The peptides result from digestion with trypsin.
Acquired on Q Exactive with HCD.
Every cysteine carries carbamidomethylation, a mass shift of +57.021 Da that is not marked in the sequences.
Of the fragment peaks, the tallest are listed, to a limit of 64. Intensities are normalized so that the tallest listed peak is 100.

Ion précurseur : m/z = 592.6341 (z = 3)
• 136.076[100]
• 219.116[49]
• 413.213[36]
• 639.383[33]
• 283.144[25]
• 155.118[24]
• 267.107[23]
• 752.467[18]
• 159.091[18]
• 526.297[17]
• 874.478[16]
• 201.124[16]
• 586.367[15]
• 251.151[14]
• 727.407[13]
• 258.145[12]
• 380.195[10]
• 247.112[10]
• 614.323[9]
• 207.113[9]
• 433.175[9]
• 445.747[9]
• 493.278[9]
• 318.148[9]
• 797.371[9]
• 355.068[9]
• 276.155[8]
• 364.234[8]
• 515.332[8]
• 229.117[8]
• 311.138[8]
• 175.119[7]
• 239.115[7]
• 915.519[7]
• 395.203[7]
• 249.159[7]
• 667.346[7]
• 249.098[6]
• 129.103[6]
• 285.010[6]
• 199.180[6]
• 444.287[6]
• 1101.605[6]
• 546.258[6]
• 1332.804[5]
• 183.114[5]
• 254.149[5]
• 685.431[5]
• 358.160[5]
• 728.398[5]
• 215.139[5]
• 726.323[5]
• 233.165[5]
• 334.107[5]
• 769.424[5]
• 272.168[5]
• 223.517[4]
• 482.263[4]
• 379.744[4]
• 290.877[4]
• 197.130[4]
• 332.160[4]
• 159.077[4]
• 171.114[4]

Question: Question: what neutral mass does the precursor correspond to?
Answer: Result 1774.880 Da; calc: (m/z − 1.00728) × 3.

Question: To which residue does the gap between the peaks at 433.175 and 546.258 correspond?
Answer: The match is leucine or isoleucine (L/I): gap 113.083, residue mass 113.084.

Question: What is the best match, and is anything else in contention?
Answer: M(ox)VADLEDAYILLHEK - almost certain, 99%

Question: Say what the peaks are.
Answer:
276.155	y2 +EK
413.213	y3 +H
207.113	y3^2
526.297	y4 +L
639.383	y5 +L
752.467	y6 +I
915.519	y7 +Y
1101.605	y9 +DA
247.112	b2 +M(ox)V
318.148	b3 +A
433.175	b4 +D
546.258	b5 +L
129.103	y1-H2O
258.145	y2-H2O
395.203	y3-H2O
183.114	b2-CH4SO
254.149	b3-CH4SO
482.263	b5-CH4SO
797.371	b8-CH4SO
219.116	a2
171.114	internal VA
201.124	internal DL-CO
229.117	internal DL
239.115	internal HE-CO
249.098	internal HE-H2O
251.151	internal LH
267.107	internal HE
358.160	internal DLE
364.234	internal LLH
380.195	internal LHE
493.278	internal LLHE
136.076	immonium Y

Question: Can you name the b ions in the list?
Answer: b2, b3, b4 and b5.

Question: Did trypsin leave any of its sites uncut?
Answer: There are none.